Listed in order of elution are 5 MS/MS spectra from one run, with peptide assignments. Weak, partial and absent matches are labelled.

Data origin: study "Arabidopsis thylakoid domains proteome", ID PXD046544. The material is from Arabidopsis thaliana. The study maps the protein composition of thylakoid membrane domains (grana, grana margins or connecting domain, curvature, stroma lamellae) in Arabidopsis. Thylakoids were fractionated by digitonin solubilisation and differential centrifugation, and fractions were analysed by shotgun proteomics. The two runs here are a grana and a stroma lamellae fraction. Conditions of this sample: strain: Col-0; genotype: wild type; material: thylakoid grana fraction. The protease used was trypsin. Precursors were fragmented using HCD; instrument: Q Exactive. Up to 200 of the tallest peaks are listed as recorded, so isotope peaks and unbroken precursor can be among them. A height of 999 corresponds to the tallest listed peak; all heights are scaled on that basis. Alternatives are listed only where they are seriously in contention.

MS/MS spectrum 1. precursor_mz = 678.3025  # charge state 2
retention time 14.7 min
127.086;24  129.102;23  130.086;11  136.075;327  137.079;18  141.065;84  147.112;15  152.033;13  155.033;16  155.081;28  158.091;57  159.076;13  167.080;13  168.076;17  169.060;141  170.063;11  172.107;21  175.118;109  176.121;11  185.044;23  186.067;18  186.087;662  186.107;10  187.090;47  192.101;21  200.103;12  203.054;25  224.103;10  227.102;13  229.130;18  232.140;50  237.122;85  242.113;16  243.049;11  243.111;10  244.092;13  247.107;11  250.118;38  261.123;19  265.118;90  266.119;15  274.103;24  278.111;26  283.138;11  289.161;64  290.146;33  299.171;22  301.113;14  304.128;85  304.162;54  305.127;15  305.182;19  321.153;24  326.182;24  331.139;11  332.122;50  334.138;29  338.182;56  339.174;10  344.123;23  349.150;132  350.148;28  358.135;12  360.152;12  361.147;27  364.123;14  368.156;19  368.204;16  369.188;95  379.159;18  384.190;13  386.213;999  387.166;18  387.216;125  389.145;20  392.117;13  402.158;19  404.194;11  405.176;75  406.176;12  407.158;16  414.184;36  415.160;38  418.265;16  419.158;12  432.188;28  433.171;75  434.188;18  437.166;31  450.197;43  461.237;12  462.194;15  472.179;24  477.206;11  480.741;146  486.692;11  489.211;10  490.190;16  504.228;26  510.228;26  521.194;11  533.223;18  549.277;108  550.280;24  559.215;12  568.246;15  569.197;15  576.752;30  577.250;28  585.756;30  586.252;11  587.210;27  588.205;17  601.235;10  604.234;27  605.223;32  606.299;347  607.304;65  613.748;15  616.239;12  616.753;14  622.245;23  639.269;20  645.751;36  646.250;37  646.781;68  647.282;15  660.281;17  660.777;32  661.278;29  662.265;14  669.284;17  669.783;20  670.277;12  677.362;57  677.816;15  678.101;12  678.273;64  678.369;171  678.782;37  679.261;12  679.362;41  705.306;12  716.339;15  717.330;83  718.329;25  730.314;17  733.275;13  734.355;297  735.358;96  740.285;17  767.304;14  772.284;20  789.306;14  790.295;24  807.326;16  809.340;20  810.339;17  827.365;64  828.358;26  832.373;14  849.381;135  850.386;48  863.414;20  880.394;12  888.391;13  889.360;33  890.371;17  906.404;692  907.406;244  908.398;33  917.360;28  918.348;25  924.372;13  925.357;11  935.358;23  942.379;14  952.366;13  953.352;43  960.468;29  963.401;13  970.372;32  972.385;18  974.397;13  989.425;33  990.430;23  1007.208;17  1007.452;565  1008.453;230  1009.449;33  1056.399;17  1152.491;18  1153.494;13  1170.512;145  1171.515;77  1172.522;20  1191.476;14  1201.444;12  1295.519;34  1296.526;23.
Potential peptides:
* ANYTGDQGYPGGR (prob. 0.99)
Error: +0.2 ppm
Ion assignments: 175.12 (y1); 232.14 (y2); 289.16 (y3); 386.21 (y4); 549.28 (y5); 606.30 (y6); 734.36 (y7); 849.38 (y8); 906.40 (y9); 1007.45 (y10); 504.23 (y10^2); 1170.51 (y11); 585.76 (y11^2); 186.09 (b2); 349.15 (b3); 450.20 (b4); 622.25 (b6); 807.33 (b8); 368.20 (y4-H2O); 369.19 (y4-NH3); 717.33 (y7-NH3); 888.39 (y9-H2O); 576.75 (y11-H2O^2); 168.08 (b2-H2O); 169.06 (b2-NH3); 331.14 (b3-H2O); 332.12 (b3-NH3); 432.19 (b4-H2O); 433.17 (b4-NH3); 489.21 (b5-H2O); 490.19 (b5-NH3); 604.23 (b6-H2O); 605.22 (b6-NH3); 733.28 (b7-NH3); 790.30 (b8-NH3); 953.35 (b9-NH3); 158.09 (a2); 321.15 (a3); 669.78 (precursor-NH3^2); 127.09 (int. PG-CO); 141.07 (int. TG-H2O); 155.08 (int. PG); 159.08 (int. TG); 237.12 (int. YT-CO); 244.09 (int. DQ); 247.11 (int. YT-H2O); 250.12 (int. NY-CO); 261.12 (int. YP); 265.12 (int. YT); 274.10 (int. TGD); 278.11 (int. NY); 301.11 (int. GDQ); 358.14 (int. GDQG); 361.15 (int. NYT-H2O); 379.16 (int. NYT); 402.16 (int. TGDQ); 437.17 (int. YTGD); 136.08 (immonium Y); 137.08 (immonium Y isotope); 170.06 (b2-NH3 isotope); 176.12 (y1 isotope); 187.09 (b2 isotope); 266.12 (int. YT isotope); 387.22 (y4 isotope); 550.28 (y5 isotope); 577.25 (y11-H2O^2 isotope); 607.30 (y6 isotope); 718.33 (y7-NH3 isotope); 735.36 (y7 isotope); 850.39 (y8 isotope); 907.41 (y9 isotope); 1008.45 (y10 isotope); 1009.45 (y10 2nd isotope); 1171.52 (y11 isotope); 1172.52 (y11 2nd isotope)

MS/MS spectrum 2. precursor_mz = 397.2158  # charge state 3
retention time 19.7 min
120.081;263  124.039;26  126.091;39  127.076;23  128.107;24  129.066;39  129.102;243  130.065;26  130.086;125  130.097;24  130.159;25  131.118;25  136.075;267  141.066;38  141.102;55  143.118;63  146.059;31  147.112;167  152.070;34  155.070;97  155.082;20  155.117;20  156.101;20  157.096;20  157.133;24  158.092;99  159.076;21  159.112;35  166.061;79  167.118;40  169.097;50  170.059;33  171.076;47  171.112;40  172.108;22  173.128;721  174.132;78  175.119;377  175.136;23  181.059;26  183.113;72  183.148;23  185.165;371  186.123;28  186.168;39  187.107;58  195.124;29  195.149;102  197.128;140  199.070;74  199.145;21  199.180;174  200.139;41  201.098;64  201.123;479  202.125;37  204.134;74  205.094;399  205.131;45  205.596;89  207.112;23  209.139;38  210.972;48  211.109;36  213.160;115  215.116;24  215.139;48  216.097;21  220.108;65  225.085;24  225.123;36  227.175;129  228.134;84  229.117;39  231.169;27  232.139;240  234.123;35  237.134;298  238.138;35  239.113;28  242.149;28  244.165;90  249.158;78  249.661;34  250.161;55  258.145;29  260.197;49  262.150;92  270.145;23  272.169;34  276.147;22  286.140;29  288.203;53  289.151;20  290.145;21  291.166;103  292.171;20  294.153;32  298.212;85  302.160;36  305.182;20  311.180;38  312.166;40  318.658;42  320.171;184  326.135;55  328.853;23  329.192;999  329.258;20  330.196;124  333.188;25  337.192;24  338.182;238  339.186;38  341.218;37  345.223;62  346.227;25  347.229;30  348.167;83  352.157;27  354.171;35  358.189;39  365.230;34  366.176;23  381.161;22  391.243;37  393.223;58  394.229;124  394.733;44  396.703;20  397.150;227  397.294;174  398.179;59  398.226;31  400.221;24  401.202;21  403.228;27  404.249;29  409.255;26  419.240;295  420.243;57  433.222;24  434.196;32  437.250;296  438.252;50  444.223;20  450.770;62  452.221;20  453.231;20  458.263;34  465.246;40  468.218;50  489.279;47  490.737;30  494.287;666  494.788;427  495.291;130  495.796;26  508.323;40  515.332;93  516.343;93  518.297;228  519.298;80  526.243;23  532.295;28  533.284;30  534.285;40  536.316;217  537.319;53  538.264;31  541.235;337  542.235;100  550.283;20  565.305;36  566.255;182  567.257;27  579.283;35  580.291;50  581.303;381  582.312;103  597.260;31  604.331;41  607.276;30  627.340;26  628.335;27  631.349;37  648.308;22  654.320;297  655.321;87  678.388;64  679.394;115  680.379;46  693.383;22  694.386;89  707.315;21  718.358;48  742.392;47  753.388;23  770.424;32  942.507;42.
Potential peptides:
* VHTVVLN(-nh3)DPGR (prob. 0.75)
Ion assignments: 175.12 (y1); 232.14 (y2); 329.19 (y3); 444.22 (y4); 541.24 (y5); 654.32 (y6); 753.39 (y7); 237.13 (b2); 338.18 (b3); 437.25 (b4); 536.32 (b5); 158.09 (y1-NH3); 215.12 (y2-NH3); 311.18 (y3-H2O); 312.17 (y3-NH3); 318.66 (y6-H2O^2); 320.17 (b3-H2O); 419.24 (b4-H2O); 209.14 (a2); 409.26 (a4); 508.32 (a5); 326.14 (int. LN(-nh3)D); 238.14 (b2 isotope); 330.20 (y3 isotope); 339.19 (b3 isotope); 420.24 (b4-H2O isotope); 438.25 (b4 isotope); 537.32 (b5 isotope); 542.24 (y5 isotope); 655.32 (y6 isotope)

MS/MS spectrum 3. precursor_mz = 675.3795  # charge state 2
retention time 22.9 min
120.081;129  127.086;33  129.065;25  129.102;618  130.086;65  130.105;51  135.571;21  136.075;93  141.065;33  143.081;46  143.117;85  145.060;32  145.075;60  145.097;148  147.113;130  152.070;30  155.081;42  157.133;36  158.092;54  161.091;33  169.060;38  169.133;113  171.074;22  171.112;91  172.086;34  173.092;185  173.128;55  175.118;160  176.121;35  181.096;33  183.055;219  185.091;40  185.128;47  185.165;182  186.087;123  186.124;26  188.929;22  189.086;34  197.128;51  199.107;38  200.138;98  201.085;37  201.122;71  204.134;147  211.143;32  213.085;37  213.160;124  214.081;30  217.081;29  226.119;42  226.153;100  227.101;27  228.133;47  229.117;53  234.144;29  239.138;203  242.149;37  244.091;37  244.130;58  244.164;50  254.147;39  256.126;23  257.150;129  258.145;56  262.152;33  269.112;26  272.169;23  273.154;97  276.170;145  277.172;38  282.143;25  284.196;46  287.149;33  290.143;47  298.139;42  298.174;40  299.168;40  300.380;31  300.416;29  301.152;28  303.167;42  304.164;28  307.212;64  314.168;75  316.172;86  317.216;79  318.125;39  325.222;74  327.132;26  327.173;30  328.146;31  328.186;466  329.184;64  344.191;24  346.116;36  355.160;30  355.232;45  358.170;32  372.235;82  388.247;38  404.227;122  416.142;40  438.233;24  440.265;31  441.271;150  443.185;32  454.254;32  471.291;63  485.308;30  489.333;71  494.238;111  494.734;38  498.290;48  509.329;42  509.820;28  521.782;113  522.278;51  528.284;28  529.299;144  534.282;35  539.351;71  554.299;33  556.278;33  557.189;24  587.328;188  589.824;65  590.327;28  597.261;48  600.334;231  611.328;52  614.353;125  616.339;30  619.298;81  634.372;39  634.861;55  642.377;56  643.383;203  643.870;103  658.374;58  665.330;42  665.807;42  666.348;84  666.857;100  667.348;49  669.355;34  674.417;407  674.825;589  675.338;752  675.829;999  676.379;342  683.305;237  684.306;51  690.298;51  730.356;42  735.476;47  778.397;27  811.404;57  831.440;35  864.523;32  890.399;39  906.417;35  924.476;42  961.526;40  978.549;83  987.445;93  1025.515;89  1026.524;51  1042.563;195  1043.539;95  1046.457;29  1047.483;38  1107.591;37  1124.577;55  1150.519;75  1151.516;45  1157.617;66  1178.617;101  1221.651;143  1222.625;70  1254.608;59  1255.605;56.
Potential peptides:
* KPVTLKPGIM(ox)SY (prob. 0.75)
* KPVTLKP(ox)GIMSY (prob. 0.05)
Too few site-determining ions to place the modification firmly.
Ion assignments (top candidate): 269.11 (y2); 416.14 (y3); 683.31 (y6); 811.40 (y7); 924.48 (y8); 1025.52 (y9); 1124.58 (y10); 1221.65 (y11); 611.33 (y11^2); 226.15 (b2); 325.22 (b3); 539.35 (b5); 961.53 (y9-CH4SO); 307.21 (b3-H2O); 666.86 (precursor-NH3^2); 136.08 (immonium Y); 684.31 (y6 isotope); 1026.52 (y9 isotope)

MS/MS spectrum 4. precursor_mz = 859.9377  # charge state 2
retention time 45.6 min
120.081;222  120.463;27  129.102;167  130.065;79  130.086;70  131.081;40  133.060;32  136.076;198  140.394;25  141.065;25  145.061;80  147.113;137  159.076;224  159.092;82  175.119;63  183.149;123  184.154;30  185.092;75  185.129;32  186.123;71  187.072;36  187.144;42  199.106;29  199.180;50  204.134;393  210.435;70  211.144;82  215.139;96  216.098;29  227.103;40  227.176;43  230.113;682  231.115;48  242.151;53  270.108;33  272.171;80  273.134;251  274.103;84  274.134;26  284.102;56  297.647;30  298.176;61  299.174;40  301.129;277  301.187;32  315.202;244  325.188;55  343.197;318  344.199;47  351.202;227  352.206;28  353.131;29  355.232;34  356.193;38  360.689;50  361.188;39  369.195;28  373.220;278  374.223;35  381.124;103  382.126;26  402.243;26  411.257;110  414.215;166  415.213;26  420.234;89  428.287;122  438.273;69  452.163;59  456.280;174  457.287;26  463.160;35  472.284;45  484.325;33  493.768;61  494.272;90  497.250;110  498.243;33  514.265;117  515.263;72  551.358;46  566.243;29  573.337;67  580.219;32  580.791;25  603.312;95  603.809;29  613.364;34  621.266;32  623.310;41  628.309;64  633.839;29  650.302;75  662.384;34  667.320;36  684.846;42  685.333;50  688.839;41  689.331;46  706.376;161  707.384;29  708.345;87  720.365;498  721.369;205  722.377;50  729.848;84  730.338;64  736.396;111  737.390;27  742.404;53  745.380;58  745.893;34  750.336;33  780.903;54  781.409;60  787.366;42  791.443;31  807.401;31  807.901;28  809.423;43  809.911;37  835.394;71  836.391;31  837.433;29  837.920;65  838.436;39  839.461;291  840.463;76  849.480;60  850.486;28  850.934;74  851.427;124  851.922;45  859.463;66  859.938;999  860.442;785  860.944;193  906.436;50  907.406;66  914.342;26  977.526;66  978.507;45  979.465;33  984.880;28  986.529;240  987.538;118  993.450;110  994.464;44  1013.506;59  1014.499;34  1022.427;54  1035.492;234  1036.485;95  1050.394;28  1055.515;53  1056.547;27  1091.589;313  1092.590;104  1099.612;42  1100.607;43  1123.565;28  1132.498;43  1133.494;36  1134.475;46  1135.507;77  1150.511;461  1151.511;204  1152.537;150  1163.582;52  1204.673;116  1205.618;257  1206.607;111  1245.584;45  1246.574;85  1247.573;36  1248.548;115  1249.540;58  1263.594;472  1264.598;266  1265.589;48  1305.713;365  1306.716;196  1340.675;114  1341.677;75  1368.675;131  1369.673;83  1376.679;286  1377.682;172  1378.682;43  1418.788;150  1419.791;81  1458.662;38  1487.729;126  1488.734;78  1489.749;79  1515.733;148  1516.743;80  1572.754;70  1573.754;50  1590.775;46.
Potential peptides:
* TGALLLDGNTLNYFGK, carrying a sodium ion in place of a proton (+21.982 Da) at an undetermined site (prob. 0.90)
Ion assignments: 147.11 (y1); 204.13 (y2); 351.20 (y3); 514.27 (y4); 628.31 (y5); 1013.51 (y9); 1150.51 (y10); 1263.59 (y11); 1376.68 (y12); 688.84 (y12^2); 745.38 (y13^2); 780.90 (y14^2); 159.08 (b2); 230.11 (b3); 343.20 (b4); 456.28 (b5); 706.38 (b7); 1205.62 (b12); 1368.68 (b13); 1515.73 (b14); 1572.75 (b15); 129.10 (y1-H2O); 130.09 (y1-NH3); 186.12 (y2-H2O); 1132.50 (y10-H2O); 1245.58 (y11-H2O); 1246.57 (y11-NH3); 141.07 (b2-H2O); 325.19 (b4-H2O); 438.27 (b5-H2O); 551.36 (b6-H2O); 131.08 (a2); 315.20 (a4); 428.29 (a5); 1340.68 (a13); 850.93 (precursor-H2O^2); 851.43 (precursor-NH3^2); 859.94 (precursor^2); 185.13 (int. AL); 187.14 (int. TL-CO); 199.18 (int. LL-CO); 215.14 (int. TL); 216.10 (int. NT); 227.18 (int. LL); 242.15 (int. GAL); 355.23 (int. GALL); 120.08 (immonium F); 136.08 (immonium Y); 231.12 (b3 isotope); 344.20 (b4 isotope); 352.21 (y3 isotope); 457.29 (b5 isotope); 707.38 (b7 isotope); 781.41 (y14^2 isotope); 851.92 (precursor-NH3^2 isotope); 860.44 (precursor^2 isotope); 860.94 (precursor^2 2nd isotope); 1133.49 (y10-H2O isotope); 1151.51 (y10 isotope); 1247.57 (y11-NH3 isotope); 1264.60 (y11 isotope); 1341.68 (a13 isotope); 1369.67 (b13 isotope); 1377.68 (y12 isotope); 1378.68 (y12 2nd isotope); 1516.74 (b14 isotope); 1573.75 (b15 isotope)

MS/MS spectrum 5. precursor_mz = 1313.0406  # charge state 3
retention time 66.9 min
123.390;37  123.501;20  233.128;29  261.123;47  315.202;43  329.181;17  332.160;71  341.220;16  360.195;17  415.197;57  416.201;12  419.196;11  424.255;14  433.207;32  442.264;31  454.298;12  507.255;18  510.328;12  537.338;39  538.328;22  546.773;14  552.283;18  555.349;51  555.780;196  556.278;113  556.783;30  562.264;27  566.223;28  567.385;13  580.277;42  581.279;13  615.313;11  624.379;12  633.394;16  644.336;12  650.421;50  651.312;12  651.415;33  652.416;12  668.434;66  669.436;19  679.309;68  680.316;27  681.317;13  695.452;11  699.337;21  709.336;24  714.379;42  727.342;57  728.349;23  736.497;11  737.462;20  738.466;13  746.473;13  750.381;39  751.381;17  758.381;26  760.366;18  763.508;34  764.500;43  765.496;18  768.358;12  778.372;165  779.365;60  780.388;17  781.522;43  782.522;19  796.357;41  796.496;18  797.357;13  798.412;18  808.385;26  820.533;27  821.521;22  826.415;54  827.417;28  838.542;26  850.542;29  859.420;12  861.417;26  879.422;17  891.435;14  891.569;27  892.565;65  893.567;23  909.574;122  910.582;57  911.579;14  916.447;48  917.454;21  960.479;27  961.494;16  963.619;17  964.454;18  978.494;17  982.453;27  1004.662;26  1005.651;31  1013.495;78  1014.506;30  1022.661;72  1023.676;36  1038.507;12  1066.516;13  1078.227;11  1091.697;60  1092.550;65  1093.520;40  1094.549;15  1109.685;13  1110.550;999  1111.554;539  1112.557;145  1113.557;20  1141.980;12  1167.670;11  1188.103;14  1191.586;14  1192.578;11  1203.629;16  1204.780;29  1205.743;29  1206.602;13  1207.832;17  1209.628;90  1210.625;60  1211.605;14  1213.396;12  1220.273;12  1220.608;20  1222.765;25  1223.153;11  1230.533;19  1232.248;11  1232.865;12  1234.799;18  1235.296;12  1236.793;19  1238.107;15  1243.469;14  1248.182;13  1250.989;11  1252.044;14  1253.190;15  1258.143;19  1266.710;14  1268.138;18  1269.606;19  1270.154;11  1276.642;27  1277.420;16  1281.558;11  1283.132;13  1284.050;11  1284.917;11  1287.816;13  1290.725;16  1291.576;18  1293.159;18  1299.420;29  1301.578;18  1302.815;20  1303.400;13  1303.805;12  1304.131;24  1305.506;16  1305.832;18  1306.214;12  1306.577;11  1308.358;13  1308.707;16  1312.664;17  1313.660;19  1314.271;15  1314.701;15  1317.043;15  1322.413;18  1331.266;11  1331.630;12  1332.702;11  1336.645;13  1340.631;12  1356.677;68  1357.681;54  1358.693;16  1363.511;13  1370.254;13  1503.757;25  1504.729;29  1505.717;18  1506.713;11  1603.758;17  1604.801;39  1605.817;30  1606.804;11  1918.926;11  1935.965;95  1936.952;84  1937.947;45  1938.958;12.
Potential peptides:
* TLNLLLLGALSLPTGYM(ox)LVPYATFFVPPGTGGGGGGTPAK picked at isotope +2 (prob. 0.90)
* TLNLLLLGALSLP(ox)TGYMLVPYATFFVPPGTGGGGGGTPAK picked at isotope +2 (prob. 0.10)
Too few site-determining ions to place the modification firmly.
Ion assignments (top candidate): 315.20 (y3); 644.34 (y8); 758.38 (y10); 859.42 (y11); 916.45 (y12); 1013.50 (y13); 507.26 (y13^2); 1110.55 (y14); 555.78 (y14^2); 1209.63 (y15); 1356.68 (y16); 1503.76 (y17); 1604.80 (y18); 1935.97 (y21); 329.18 (b3); 442.26 (b4); 555.35 (b5); 668.43 (b6); 781.52 (b7); 838.54 (b8); 909.57 (b9); 1022.66 (b10); 1109.69 (b11); 1222.77 (b12); 1092.55 (y14-H2O); 1093.52 (y14-NH3); 546.77 (y14-H2O^2); 1918.93 (y21-NH3); 424.26 (b4-H2O); 537.34 (b5-H2O); 538.33 (b5-NH3); 650.42 (b6-H2O); 651.42 (b6-NH3); 763.51 (b7-H2O); 764.50 (b7-NH3); 820.53 (b8-H2O); 821.52 (b8-NH3); 891.57 (b9-H2O); 892.57 (b9-NH3); 1004.66 (b10-H2O); 1005.65 (b10-NH3); 1091.70 (b11-H2O); 1204.78 (b12-H2O); 1205.74 (b12-NH3); 1302.82 (b13-NH3); 233.13 (int. PY-CO); 261.12 (int. PY); 332.16 (int. PYA); 341.22 (int. LNL); 360.20 (int. M(ox)LV); 433.21 (int. PYAT); 566.22 (int. PTGYM(ox)); 580.28 (int. PYATF); 679.31 (int. PTGYM(ox)L); 727.34 (int. PYATFF); 556.28 (y14^2 isotope); 556.78 (y14^2 2nd isotope); 581.28 (int. PYATF isotope); 652.42 (b6-NH3 isotope); 669.44 (b6 isotope); 680.32 (int. PTGYM(ox)L isotope); 681.32 (int. PTGYM(ox)L 2nd isotope); 728.35 (int. PYATFF isotope); 765.50 (b7-NH3 isotope); 782.52 (b7 isotope); 893.57 (b9-NH3 isotope); 910.58 (b9 isotope); 911.58 (b9 2nd isotope); 917.45 (y12 isotope); 1014.51 (y13 isotope); 1111.55 (y14 isotope); 1112.56 (y14 2nd isotope); 1113.56 (y14 3rd isotope); 1210.63 (y15 isotope); 1357.68 (y16 isotope); 1358.69 (y16 2nd isotope); 1605.82 (y18 isotope)